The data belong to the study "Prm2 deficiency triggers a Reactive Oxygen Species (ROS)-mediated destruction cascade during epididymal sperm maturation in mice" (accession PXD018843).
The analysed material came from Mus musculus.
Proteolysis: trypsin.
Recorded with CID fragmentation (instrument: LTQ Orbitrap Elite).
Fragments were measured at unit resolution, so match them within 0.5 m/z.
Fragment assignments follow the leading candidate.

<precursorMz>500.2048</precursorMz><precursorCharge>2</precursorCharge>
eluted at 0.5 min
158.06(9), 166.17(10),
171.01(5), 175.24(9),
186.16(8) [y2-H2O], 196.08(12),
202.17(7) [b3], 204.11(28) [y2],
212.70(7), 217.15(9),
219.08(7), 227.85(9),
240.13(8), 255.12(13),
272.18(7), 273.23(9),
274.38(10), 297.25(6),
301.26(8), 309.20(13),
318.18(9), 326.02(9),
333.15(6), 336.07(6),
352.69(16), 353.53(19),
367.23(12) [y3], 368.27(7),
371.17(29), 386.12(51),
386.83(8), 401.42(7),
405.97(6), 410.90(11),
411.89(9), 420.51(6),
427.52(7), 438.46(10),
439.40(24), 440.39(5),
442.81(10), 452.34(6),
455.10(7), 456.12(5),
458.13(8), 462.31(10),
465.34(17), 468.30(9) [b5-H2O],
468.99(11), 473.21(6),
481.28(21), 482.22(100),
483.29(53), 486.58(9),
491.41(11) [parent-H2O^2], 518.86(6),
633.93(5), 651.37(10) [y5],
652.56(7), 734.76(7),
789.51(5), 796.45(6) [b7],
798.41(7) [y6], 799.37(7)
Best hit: GGSM[Oxidation]HM[Oxidation]YGK
Est. probability: 90%
Modified residues: oxidation on M4 and oxidation on M6
Share of listed intensity explained: 12%
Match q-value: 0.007
Protein: Pyruvate dehydrogenase E1 component subunit alpha, testis-specific form, mitochondrial (Pdha2, P35487)
Position in protein: 151-159
Protein's organism: Mus musculus
Measured neutral mass: 998.395 Da
Order not shown by the fragments: G1-S3, H5-M6, G8-K9